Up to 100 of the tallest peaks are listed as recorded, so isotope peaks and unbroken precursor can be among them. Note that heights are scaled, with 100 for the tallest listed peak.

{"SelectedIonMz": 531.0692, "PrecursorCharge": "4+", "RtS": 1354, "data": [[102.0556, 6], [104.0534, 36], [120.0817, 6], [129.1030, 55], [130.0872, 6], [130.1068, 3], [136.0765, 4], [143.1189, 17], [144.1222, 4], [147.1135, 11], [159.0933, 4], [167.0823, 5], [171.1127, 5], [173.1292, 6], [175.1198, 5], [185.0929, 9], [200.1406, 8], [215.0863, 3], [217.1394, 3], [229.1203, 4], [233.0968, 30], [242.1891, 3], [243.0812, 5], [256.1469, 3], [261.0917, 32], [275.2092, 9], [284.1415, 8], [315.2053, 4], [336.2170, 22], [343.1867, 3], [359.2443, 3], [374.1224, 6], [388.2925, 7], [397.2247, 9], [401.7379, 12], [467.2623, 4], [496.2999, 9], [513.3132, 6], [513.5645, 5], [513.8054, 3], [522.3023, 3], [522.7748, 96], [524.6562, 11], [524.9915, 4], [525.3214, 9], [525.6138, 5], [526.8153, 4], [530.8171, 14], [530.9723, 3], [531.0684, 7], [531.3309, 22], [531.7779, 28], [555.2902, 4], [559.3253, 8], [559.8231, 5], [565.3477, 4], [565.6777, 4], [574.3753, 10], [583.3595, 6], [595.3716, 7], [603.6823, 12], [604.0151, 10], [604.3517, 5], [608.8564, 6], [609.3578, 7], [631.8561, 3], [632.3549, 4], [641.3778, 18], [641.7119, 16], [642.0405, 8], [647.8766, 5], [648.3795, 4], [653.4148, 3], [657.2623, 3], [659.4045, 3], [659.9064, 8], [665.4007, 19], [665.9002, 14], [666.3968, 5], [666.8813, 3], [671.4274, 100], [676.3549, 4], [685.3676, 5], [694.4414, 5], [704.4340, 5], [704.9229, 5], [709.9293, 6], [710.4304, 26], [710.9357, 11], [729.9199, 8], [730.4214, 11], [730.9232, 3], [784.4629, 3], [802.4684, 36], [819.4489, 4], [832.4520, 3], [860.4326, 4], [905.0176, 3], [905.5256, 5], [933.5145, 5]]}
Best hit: AKIDASKLELTEKVVHIAR - 90%
Chemical formula: C94H165N27O28
Monoisotopic mass: 2120.2317 Da
Precursor error: +7.5 ppm
From protein: Small ribosomal subunit protein uS5 (rpsE, A0A8S0W1Z3)
Species: Acididesulfobacillus acetoxydans
Measured neutral mass: 2120.248 Da
Order not shown by the fragments: A1-K2, D4-L8, T11-K13, I17-A18
Peak assignments:
ion	m/z
imm(E)	102.06
y1	175.12
b2	200.14
y3	359.24
y4	496.30
y9++	526.82
prec++++	531.07
y10++	583.36
y5	595.37
y16+++	603.68
y16+++ M+1	604.02
y16+++ M+2	604.35
y17+++	641.38
y17+++ M+1	641.71
y17+++ M+2	642.04
y11++	647.88
y11++ M+1	648.38
y6	694.44
y16++	905.02
y16++ M+1	905.53
Probably mixed in: EMMPWLKK/2 at m/z 531.78, with y1 147.11, b2 261.09, y2 275.21, y3 388.29, y4 574.38, y5 671.43, y6 802.47, y7 933.51

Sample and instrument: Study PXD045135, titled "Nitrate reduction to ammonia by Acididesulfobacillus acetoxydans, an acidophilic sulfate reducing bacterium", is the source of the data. Sample source (organism): Acididesulfobacillus acetoxydans. Experimental condition: strain: DSM 29876; material: cells; medium: anoxic basal medium with glycerol and yeast extract; time: mid-exponential phase; treatment: sulfate as electron acceptor (20 mM sulfate). Proteins were proteolysed with trypsin. Data were collected with HCD fragmentation on Orbitrap Exploris 480.